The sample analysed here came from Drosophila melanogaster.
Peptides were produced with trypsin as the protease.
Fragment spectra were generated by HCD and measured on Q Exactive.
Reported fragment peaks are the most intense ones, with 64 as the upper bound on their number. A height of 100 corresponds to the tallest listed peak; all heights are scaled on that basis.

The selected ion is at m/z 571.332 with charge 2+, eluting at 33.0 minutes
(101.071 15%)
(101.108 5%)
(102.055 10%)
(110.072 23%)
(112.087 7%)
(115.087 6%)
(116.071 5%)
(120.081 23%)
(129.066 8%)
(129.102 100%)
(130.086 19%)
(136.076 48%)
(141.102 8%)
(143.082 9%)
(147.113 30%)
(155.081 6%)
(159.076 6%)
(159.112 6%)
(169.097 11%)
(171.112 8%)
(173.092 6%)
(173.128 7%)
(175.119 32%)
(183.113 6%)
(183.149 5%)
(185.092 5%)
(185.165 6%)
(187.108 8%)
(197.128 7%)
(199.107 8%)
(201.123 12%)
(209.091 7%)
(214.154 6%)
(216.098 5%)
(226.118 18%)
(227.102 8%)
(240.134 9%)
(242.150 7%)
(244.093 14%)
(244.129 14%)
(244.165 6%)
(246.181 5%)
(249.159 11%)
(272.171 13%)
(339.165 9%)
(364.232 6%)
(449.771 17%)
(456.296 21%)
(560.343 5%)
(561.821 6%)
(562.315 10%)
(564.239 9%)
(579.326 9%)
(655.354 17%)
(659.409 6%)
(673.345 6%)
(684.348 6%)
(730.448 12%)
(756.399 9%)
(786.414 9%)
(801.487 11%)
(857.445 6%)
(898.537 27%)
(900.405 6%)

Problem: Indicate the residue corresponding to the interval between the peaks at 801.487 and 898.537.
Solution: A difference of 97.050 is observed; it matches proline (P), residue mass 97.053.

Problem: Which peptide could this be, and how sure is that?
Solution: KDPAAVNSLVK (confident, 99%)

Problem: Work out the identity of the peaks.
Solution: a1 = 101.108, y1-H2O = 129.102, y1-NH3 = 130.086, y1 = 147.113, b2-H2O = 226.118, b2-NH3 = 227.102, internal-PAA = 240.134, internal-AAV = 242.150, b2 = 244.129, y2 = 246.181, y9++ = 449.771, y5 = 560.343, y6 = 659.409, y7 = 730.448, y8 = 801.487, y9 = 898.537

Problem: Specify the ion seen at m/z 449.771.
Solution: m/z: 449.771 | Ion: y9++ | Description: the last 9 residues (PAAVNSLVK), charge 2+

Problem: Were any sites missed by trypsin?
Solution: 1; cleavage was missed after K1.

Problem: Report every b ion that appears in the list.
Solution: b2.